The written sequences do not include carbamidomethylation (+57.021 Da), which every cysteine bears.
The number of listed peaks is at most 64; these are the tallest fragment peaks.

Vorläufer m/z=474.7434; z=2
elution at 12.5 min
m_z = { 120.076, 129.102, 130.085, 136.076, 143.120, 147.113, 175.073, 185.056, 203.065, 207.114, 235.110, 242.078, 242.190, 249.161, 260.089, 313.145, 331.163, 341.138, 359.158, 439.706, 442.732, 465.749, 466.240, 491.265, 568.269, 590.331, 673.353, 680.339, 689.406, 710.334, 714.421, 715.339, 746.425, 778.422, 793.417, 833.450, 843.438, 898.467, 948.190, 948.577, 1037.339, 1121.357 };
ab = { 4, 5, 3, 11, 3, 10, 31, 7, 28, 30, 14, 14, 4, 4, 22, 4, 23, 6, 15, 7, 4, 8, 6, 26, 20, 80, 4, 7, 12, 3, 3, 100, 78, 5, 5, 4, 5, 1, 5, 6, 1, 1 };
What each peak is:
- 147.113: y1 +K
- 491.265: y4 +NVM
- 590.331: y5 +V
- 689.406: y6 +V
- 746.425: y7 +G
- 833.450: y8 +S
- 203.065: b2 +DS
- 260.089: b3 +G
- 359.158: b4 +V
- 129.102: y1-H2O
- 130.085: y1-NH3
- 185.056: b2-H2O
- 242.078: b3-H2O
- 175.073: a2
- 331.163: a4
- 466.240: precursor-NH3(2+)
Candidate: DSGVVNVMK
Estimated probability: 99%
Also possible: none
PTMs: none
Elemental formula: C39H69N11O14S
Error: -2.5 ppm
Matched intensity: 58%
Backbone bonds with an ion: 6 of 8
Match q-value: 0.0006
Order not fixed by the main ion series: N6-M8

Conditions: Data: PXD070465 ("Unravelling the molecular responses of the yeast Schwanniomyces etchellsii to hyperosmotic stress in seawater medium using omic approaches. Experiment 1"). Recorded for this sample: organism: Schwanniomyces etchellsii; strain: CECT 11406; material: yeast cells. The digesting enzyme was trypsin. Instrument | TripleTOF 6600+.